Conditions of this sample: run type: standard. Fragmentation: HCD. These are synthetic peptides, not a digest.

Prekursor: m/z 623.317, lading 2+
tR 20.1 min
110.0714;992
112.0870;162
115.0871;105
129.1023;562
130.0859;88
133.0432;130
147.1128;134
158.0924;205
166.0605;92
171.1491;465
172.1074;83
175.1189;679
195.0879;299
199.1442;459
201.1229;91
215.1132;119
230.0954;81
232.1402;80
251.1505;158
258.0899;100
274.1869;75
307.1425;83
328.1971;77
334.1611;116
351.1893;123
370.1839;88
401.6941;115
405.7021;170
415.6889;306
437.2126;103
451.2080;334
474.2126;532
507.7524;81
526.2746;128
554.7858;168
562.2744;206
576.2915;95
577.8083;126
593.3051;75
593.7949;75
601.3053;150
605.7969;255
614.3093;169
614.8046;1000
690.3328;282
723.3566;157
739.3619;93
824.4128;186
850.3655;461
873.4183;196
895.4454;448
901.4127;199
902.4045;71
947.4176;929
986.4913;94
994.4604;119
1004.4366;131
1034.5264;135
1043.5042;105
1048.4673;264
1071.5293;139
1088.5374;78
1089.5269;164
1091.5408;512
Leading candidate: HGRATFC[Carbamidomethyl]ALGR
Conf.: 99%
Could also be: none found
Modifications: carbamidomethylation on C7
Elemental formula: C52H84N20O14S
Theoretical neutral mass: 1244.6197 Da
Explained intensity: 50%
Cleavages seen: 10 of 10
Observed mass: 1244.619 Da
Fragment annotation:
| m/z | ion |
|---|---|
| 614.8046 | p-NH3²⁺ |
| 110.0714 | Imm-H |
| 175.1189 | y1 |
| 1091.5408 | y10-NH3 |
| 895.4454 | y8 |
| 451.2080 | b8²⁺ |
| 415.6889 | b7²⁺ |
| 195.0879 | b2 |
| 158.0924 | y1-NH3 |
| 901.4127 | b8 |
| 873.4183 | a8 |
| 824.4128 | y7 |
| 614.3093 | p-H2O²⁺ |
| 554.7858 | y10²⁺ |
| 112.0870 | Imm-R-NH3 |
| 723.3566 | y6 |
| 1071.5293 | b10 |
| 1034.5264 | y9-NH3 |
| 133.0432 | Imm-C(cam) |
| 526.2746 | y9²⁺ |
| 351.1893 | b3 |
| 215.1132 | y2-NH3 |
| 334.1611 | b3-NH3 |
| 576.2915 | y5 |
| 507.7524 | b9²⁺ |
| 232.1402 | y2 |
| 328.1971 | y3-NH3 |